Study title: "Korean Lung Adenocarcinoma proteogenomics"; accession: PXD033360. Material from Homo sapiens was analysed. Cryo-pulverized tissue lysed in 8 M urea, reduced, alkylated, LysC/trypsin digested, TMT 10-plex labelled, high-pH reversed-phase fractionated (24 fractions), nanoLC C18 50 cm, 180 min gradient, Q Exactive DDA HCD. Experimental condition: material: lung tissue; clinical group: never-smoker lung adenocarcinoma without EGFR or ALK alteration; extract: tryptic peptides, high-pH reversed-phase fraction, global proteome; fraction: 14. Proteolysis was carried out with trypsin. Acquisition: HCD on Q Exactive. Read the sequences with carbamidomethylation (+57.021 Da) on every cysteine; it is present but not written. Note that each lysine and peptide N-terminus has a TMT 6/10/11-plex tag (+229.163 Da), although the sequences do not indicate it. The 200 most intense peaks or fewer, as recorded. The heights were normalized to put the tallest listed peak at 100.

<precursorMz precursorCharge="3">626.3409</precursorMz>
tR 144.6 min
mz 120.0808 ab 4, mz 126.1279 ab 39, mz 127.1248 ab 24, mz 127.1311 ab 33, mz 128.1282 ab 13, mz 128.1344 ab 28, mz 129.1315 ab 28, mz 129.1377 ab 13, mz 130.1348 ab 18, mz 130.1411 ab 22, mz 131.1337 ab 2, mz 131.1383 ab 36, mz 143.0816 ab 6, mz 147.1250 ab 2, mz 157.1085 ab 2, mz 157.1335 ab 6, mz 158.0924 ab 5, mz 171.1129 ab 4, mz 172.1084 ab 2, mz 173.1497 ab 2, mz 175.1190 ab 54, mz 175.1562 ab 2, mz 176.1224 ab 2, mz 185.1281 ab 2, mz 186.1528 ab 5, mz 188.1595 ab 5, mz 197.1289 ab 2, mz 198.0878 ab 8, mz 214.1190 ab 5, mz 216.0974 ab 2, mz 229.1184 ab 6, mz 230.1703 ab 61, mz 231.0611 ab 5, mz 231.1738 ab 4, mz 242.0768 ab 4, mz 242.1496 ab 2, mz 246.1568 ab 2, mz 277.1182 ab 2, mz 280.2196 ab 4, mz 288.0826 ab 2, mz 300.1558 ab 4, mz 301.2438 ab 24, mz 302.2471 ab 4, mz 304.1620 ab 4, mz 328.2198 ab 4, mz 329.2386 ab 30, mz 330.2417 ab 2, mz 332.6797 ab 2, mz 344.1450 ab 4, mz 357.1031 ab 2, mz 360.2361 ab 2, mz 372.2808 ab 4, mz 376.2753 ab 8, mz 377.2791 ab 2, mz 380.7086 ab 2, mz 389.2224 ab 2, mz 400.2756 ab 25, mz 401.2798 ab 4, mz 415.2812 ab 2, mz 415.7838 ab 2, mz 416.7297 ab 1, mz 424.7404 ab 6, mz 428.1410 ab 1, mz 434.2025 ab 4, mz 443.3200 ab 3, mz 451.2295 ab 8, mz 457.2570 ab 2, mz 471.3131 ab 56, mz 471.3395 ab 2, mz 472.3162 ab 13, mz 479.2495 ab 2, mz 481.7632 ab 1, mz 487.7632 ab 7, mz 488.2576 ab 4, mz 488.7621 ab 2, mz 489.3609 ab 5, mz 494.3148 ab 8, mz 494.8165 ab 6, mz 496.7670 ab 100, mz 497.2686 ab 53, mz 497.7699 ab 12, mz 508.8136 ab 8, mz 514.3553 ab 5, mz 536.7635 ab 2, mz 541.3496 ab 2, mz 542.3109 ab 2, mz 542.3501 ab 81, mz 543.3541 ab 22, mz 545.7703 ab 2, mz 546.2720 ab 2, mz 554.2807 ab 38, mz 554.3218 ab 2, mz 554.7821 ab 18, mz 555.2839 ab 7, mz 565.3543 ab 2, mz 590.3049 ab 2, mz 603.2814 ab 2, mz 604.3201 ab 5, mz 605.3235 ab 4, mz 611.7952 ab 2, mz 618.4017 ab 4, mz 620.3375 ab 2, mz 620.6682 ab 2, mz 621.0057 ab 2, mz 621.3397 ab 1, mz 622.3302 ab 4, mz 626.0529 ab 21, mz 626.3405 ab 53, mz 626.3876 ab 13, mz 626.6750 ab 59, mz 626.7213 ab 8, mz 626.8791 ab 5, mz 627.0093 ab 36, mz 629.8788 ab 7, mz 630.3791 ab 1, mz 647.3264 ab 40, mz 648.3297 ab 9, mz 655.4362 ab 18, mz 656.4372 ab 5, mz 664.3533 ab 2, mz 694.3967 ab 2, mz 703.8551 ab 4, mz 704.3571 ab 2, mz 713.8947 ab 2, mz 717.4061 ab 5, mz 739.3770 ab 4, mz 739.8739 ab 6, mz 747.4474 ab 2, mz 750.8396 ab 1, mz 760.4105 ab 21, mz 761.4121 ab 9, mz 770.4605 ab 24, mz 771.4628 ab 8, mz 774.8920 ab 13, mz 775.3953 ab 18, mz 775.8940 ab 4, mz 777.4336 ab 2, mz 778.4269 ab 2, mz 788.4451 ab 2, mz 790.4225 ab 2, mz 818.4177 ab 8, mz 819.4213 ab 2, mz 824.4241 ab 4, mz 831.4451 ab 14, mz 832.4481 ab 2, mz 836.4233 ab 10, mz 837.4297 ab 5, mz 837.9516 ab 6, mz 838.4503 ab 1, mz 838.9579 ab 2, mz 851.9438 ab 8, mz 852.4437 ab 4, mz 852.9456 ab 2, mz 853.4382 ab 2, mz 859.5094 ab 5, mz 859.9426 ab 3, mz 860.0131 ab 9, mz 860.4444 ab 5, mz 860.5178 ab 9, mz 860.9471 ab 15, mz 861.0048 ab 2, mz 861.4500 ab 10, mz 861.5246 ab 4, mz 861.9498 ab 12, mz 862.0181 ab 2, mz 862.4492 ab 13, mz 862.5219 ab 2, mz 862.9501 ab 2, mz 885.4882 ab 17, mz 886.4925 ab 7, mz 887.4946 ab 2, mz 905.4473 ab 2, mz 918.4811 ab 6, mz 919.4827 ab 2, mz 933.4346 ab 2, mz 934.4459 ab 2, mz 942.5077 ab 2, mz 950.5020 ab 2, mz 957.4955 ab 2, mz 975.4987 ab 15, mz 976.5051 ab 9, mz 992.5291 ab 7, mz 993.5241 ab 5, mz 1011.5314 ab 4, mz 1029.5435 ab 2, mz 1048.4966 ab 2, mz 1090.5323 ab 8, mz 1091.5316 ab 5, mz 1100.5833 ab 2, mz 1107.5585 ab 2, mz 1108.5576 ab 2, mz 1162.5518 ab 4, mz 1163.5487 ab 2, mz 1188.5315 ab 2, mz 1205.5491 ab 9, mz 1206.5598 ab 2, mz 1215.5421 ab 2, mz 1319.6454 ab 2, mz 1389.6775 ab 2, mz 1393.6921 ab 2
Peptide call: VAAALDDGSALGRFER (almost certain, 99%)
Modified residues: only the fixed ones
Chemical formula: C78[13C]4H134N23[15N]O26
Precursor mass error: +0.2 ppm
Bond coverage: 14 of 15
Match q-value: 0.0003
From protein: Thymidine phosphorylase (TYMP, P19971)
Position in protein: 330-345
Organism: Homo sapiens
Observed mass: 1876.001 Da
Order taken from the database: G12-R13
Ions assigned:
- 120.0808: imm(F)
- 126.1279: reporter ion
- 127.1248: reporter ion
- 127.1311: reporter ion
- 128.1282: reporter ion
- 128.1344: reporter ion
- 129.1315: reporter ion
- 129.1377: reporter ion
- 130.1348: reporter ion
- 130.1411: reporter ion
- 131.1337: reporter ion
- 131.1383: reporter ion
- 143.0816: internal-AA
- 157.1085: y1-18
- 157.1335: internal-AL-28
- 158.0924: y1-17
- 171.1129: internal-LG
- 175.1190: y1
- 176.1224: y1 iso1
- 185.1281: internal-AL
- 198.0878: internal-GSA-18
- 214.1190: internal-AAA
- 216.0974: internal-GSA
- 229.1184: internal-LD
- 230.1703: cleaved tag
- 231.0611: internal-DD
- 231.1738: cleaved tag iso1
- 242.1496: internal-ALG
- 277.1182: internal-FE
- 288.0826: internal-DDG
- 300.1558: internal-ALD
- 301.2438: a1
- 302.2471: a1 iso1
- 304.1620: y2
- 329.2386: b1
- 330.2417: b1 iso1
- 332.6797: y5^2+
- 344.1450: internal-LDD
- 372.2808: a2
- 380.7086: y6-17^2+
- 389.2224: y6^2+
- 400.2756: b2
- 401.2798: b2 iso1
- 424.7404: y7^2+
- 434.2025: y3-17
- 443.3200: a3
- 451.2295: y3
- 471.3131: b3
- 472.3162: b3 iso1
- 487.7632: y9-18^2+
- 488.2576: y9-17^2+
- 488.7621: y9-17^2+ iso1
- 496.7670: y9^2+
- 497.2686: y9^2+ iso1
- 497.7699: y9^2+ iso2
- 514.3553: a4
- 542.3501: b4
- 543.3541: b4 iso1
- 545.7703: y10-17^2+
- 546.2720: y10-17^2+ iso1
- 554.2807: y10^2+
- 554.7821: y10^2+ iso1
- 555.2839: y10^2+ iso2
- 590.3049: y4-17
- 603.2814: y11-17^2+
- 611.7952: y11^2+
- 620.3375: precursor-18^3+
- 620.6682: precursor-18^3+ iso1
- 621.0057: precursor-18^3+ iso2
- 621.3397: precursor-18^3+ iso3
- 626.3405: precursor^3+
- 626.6750: precursor^3+ iso1
- 627.0093: precursor^3+ iso2
- 647.3264: y5-17
- 648.3297: y5-17 iso1
- 655.4362: b5
- 656.4372: b5 iso1
- 664.3533: y5
- 703.8551: y13^2+
- 704.3571: y13^2+ iso1
- 713.8947: b13^2+
- 739.3770: y14^2+
- 739.8739: y14^2+ iso1
- 760.4105: y6-17
- 761.4121: y6-17 iso1
- 770.4605: b6
- 771.4628: b6 iso1
- 774.8920: y15^2+
- 775.3953: y15^2+ iso1
- 775.8940: y15^2+ iso2
- 777.4336: y6
- 778.4269: b14-18^2+
- 831.4451: y7-17
- 832.4481: y7-17 iso1
- 851.9438: b15^2+
- 852.4437: b15^2+ iso1
- 852.9456: b15^2+ iso2
- 885.4882: b7
- 886.4925: b7 iso1
- 887.4946: b7 iso2
- 918.4811: y8-17
- 919.4827: y8-17 iso1
- 942.5077: b8
- 975.4987: y9-17
- 976.5051: y9-17 iso1
- 992.5291: y9
- 993.5241: y9 iso1
- 1011.5314: b9-18
- 1029.5435: b9
- 1090.5323: y10-17
- 1091.5316: y10-17 iso1
- 1100.5833: b10
- 1107.5585: y10
- 1108.5576: y10 iso1
- 1205.5491: y11-17
- 1206.5598: y11-17 iso1
- 1389.6775: y13-17